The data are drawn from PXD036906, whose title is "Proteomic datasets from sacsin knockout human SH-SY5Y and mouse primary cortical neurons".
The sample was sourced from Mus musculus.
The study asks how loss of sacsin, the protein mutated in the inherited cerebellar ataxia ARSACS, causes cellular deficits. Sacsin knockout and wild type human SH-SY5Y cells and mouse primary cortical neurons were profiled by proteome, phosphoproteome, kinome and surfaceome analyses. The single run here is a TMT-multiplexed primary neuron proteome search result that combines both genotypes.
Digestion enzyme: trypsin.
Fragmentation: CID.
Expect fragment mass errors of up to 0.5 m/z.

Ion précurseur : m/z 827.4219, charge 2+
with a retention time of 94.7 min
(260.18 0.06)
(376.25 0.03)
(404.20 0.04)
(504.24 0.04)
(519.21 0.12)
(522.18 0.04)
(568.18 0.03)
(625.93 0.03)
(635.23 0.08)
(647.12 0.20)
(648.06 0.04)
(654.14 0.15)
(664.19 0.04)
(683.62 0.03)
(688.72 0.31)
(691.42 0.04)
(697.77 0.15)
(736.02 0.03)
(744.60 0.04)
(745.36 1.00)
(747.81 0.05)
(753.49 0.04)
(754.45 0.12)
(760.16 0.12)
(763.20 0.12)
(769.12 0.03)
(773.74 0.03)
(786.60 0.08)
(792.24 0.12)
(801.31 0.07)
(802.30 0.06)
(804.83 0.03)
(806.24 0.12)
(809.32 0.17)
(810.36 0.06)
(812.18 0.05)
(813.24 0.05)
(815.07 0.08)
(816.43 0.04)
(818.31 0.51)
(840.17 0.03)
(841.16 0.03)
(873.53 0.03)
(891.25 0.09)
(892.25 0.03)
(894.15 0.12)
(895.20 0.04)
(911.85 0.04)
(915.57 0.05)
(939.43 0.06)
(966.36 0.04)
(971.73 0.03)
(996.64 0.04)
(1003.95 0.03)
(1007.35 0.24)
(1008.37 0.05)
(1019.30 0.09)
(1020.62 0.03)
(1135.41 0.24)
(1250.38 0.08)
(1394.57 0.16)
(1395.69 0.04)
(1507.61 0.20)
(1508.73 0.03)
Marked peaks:
- 504.24: b2-H2O
- 519.21: y5
- 522.18: b2
- 635.23: b3
- 647.12: y6
- 648.06: y6 iso1
- 745.36: b4-H2O
- 760.16: y7
- 763.20: b4
- 818.31: p-H2O++
- 891.25: y8
- 892.25: y8 iso1
- 894.15: b5
- 895.20: b5 iso1
- 1007.35: b6
- 1008.37: b6 iso1
- 1019.30: y9
- 1135.41: b7
- 1250.38: b8
- 1394.57: b10
- 1395.69: b10 iso1
- 1507.61: b11
- 1508.73: b11 iso1
Peptide: [+229.1629]-EYLQMLQN[+0.9840]GSLQ
Probability correct: 0.99
Calculated monoisotopic mass: 1652.8283 Da
Intensity explained: 59%
Bonds covered: 9 of 11
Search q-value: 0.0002
Source protein: Cysteine--tRNA ligase, cytoplasmic (Cars1, Q9ER72)
Organism: Mus musculus
Observed mass: 1652.829 Da
Order not fixed by the main ion series: E1-Y2, G9-S10